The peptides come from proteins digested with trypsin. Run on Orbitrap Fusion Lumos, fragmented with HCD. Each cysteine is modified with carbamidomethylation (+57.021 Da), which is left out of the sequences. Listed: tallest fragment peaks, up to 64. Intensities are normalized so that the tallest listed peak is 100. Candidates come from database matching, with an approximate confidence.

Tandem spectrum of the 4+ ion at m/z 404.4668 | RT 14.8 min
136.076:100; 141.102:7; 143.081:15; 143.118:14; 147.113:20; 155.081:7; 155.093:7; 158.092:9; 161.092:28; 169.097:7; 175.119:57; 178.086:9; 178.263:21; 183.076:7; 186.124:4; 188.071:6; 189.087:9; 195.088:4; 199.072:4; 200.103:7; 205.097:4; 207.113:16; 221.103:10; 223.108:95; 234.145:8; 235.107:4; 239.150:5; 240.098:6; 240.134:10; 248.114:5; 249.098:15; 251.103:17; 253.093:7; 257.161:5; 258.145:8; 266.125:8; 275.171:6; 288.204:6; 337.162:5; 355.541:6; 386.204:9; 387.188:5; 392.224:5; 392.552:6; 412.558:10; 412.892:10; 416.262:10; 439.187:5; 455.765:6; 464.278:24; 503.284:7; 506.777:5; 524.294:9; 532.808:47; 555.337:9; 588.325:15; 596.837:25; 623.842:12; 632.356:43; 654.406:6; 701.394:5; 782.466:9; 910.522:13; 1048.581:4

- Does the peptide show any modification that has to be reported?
  No, none.

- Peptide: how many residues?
  A total of 13 residues.

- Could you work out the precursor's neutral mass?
  Result 1613.838 Da; calc: (m/z − 1.00728) × 4.

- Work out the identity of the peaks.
  y1 at 175.119; y2 at 288.204; y3 at 416.262; y7^2 at 464.278; y8^2 at 532.808; y8^3 at 355.541; y9^2 at 596.837; y10^2 at 632.356; b2 at 189.087; y1-NH3 at 158.092; y4-NH3 at 555.337; y5-NH3 at 654.406; y6-NH3 at 782.466; y7-NH3 at 910.522; y7-NH3^2 at 455.765; y8-NH3^2 at 524.294; y9-NH3^2 at 588.325; y10-NH3^2 at 623.842; a2 at 161.092; int(AQ) at 200.103; int(YA-CO) at 207.113; int(SY-CO) at 223.108; int(YA) at 235.107; int(SY) at 251.103; int(QH) at 266.125; int(AQH) at 337.162; imm. Y at 136.076

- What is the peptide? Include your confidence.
  TSYAQHQQVRQIR
Assignment confidence: confident

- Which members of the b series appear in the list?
  b2.